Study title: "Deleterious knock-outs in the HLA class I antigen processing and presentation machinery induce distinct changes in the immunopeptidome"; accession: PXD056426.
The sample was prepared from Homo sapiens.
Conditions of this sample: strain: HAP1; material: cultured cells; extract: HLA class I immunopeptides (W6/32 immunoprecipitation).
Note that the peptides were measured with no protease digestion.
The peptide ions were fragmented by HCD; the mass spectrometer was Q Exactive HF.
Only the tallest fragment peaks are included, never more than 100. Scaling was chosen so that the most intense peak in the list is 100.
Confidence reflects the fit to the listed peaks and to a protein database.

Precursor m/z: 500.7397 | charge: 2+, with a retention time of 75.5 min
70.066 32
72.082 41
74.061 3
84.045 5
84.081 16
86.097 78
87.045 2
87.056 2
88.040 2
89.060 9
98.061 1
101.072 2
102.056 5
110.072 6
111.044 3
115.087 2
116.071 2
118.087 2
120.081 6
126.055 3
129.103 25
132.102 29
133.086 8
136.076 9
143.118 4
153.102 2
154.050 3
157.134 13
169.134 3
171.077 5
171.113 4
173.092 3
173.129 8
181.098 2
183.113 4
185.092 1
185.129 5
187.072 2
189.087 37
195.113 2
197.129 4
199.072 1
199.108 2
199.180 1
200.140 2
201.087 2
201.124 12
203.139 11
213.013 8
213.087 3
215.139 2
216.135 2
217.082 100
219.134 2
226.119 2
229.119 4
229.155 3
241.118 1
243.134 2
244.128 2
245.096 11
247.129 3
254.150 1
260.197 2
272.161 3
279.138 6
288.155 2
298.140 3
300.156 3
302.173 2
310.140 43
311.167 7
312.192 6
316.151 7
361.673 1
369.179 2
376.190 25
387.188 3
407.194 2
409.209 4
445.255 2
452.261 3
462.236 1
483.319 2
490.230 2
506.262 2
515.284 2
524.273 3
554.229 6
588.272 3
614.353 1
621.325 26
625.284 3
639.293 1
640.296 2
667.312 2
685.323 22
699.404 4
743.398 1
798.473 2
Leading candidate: SEVPPDPM(ox)L
Confidence in the match: 0.99
Not ruled out: n/a
Monoisotopic mass: 999.4583 Da
Precursor mass error: +6.5 ppm
Intensity explained: 68%
Bonds covered: 6 of 8
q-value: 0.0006
From protein: Nicotinate phosphoribosyltransferase (NAPRT, Q6XQN6)
Measured neutral mass: 999.465 Da
Ions assigned:
70.066,P immonium
72.082,V immonium
84.045,E-H2O immonium
86.097,L/I immonium
88.040,D immonium
102.056,E immonium
132.102,y1
169.134,int. VP-CO
185.092,int. PD-CO
189.087,a2
195.113,int. PP
197.129,int. VP
199.072,b2-H2O
201.124,int. EV-CO
213.087,int. PD
215.139,y2-CH4SO
217.082,b2
229.119,int. EV
245.096,int. PM(ox)
279.138,y2
288.155,a3
298.140,b3-H2O
310.140,int. PPD
312.192,y3-CH4SO
316.151,b3
376.190,y3
407.194,int. PPDP
409.209,int. VPPD
524.273,y5-CH4SO
554.229,int. PPDPM(ox)
588.272,y5
621.325,y6-CH4SO
625.284,b6
667.312,y6-H2O
685.323,y6